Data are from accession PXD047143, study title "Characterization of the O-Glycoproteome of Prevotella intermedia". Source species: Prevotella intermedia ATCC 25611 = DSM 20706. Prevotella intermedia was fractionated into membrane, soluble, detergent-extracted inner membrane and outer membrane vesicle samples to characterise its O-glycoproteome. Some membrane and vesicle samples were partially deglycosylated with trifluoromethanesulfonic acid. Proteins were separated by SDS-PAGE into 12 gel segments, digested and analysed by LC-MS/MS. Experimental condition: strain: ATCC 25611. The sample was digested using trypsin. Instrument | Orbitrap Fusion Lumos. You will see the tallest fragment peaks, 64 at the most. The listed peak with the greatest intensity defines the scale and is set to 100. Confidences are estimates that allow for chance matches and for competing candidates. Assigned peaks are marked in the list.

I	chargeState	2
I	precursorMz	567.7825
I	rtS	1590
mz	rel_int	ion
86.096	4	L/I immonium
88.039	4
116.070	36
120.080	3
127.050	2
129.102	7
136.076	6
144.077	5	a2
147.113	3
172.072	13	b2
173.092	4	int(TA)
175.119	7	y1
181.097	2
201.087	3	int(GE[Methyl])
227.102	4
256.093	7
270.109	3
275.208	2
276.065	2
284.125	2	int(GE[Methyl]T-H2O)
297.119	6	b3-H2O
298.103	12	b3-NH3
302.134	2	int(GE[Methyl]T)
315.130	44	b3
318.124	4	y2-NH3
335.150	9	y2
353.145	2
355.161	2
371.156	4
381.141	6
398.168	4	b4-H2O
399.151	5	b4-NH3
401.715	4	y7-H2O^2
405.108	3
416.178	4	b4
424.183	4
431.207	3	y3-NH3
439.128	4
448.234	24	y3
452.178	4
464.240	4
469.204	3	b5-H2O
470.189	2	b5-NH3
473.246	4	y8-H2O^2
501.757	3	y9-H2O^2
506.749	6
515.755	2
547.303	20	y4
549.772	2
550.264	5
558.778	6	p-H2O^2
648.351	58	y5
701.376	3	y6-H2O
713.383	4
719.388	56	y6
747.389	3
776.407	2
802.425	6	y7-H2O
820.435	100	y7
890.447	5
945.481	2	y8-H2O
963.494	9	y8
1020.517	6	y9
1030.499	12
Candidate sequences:
1) NGE[Methyl]TATVLC[Carbamidomethyl]R 0.90
PTMs: methylation on E3 and carbamidomethylation on C9
Formula: C45H79N15O17S
Theoretical neutral mass: 1133.5499 Da
Precursor mass error: +0.5 ppm
Share of listed intensity explained: 74%
Precursor neutral mass: 1133.550 Da
Residues the ladder does not order: none